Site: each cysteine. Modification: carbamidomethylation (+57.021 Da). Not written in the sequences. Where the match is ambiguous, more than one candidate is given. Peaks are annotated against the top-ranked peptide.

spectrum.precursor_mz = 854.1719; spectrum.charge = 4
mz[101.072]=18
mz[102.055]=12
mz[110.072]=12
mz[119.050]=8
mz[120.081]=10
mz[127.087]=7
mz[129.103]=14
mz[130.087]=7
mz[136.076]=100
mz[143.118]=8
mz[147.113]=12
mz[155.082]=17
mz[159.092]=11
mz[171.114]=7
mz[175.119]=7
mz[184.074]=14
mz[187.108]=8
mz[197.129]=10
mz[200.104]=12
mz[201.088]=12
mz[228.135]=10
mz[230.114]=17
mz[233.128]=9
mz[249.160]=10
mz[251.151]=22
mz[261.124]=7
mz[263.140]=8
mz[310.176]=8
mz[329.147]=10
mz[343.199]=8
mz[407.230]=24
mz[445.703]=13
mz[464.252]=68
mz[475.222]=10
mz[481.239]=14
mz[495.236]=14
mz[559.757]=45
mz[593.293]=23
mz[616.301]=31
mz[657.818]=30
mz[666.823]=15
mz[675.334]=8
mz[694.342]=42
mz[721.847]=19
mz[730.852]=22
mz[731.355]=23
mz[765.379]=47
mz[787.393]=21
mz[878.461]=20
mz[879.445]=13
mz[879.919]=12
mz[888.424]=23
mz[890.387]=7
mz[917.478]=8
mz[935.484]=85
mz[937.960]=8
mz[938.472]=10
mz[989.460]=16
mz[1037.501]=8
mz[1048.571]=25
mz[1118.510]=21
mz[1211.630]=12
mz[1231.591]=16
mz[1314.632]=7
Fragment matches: y(1) +K (147.113) | y(2) +Y (310.176) | y(3) +P (407.230) | y(4) +G (464.252) | y(5) +E (593.293) | y(6) +T (694.342) | y(7) +A (765.379) | y(8) +L (878.461) | y(9) +G (935.484) | y(10) +L (1048.571) | y(11) +Y (1211.630) | b(2) +LH (251.151) | b(7) (890.387) | b(7)²⁺ (445.703) | b(8) +V (989.460) | b(8)²⁺ (495.236) | b(9) +E (1118.510) | b(9)²⁺ (559.757) | b(10) +L (1231.591) | b(10)²⁺ (616.301) | b(11)²⁺ +T (666.823) | b(12)²⁺ +Q (730.852) | b(13)²⁺ +L (787.393) | b(15)²⁺ +SD (888.424) | b(16)²⁺ +V (937.960) | b(18)²⁺ +QA (1037.501) | y(1)-H2O (129.103) | y(1)-NH3 (130.087) | y(9)-H2O (917.478) | b(11)-H2O (1314.632) | b(11)-H2O²⁺ (657.818) | b(12)-H2O²⁺ (721.847) | b(15)-NH3²⁺ (879.919) | internal-GP-CO (127.087) | internal-LG-CO (143.118) | internal-GP (155.082) | internal-LG (171.114) | internal-QA (200.104) | internal-AE (201.088) | internal-VQ (228.135) | internal-TQ (230.114) | internal-PY-CO (233.128) | internal-PY (261.124) | internal-QAE (329.147) | internal-LTQ (343.199) | immonium Q (101.072) | immonium E (102.055) | immonium H (110.072) | immonium Y (136.076) | b(12)²⁺ 13C (731.355)
Rank 1: LHLDHCNVELTQLSDVQAEYLGLATEGPYK
ID confidence: 99%
Alternative assignments: none found
Theoretical neutral mass: 3412.6609 Da; Precursor mass error: -0.7 ppm; Intensity explained: 88%; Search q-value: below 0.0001; Species: Neurospora crassa

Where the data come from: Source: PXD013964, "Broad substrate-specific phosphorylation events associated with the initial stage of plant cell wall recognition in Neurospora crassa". The sample was sourced from Neurospora crassa. Sample conditions: strain: FGSC 2489; genotype: wild type; medium: Vogel's salts, pre-grown on 2% sucrose; treatment: D-galacturonic acid + L-rhamnose; dose: 1 mM each; time: 2 minute. The protease used was trypsin. Spectra from Q Exactive.